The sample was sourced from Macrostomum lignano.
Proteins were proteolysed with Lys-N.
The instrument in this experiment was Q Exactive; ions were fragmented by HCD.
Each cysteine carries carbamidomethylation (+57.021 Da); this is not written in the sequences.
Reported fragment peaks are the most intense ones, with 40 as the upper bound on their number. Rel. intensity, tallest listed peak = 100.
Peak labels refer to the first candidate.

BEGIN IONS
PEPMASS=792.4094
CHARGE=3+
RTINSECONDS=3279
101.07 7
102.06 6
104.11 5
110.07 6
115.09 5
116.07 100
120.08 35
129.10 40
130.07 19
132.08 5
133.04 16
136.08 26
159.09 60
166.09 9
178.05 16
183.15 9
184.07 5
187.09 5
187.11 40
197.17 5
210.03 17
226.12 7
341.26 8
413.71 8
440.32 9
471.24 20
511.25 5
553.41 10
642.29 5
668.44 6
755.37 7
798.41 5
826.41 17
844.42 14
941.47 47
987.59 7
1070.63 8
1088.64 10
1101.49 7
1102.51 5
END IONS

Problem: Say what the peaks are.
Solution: 116.07 y1 +P, 187.11 y2 +A, 844.42 y7, 941.47 y8 +P, 471.24 y8^2, 1101.49 y9 +C, 341.26 b3 +KLV, 440.32 b4 +V, 553.41 b5 +I, 668.44 b6 +D, 987.59 b9 +FTA, 1088.64 b10 +T, 1070.63 b10-H2O, 511.25 PPCR internal, 642.29 PPCRM internal, 755.37 PPCRMI internal, 120.08 immonium F, 133.04 immonium C(cam), 159.09 immonium W

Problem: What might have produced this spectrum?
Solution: {"KLVVIDFTATWCPPCRMIAP": 0.99}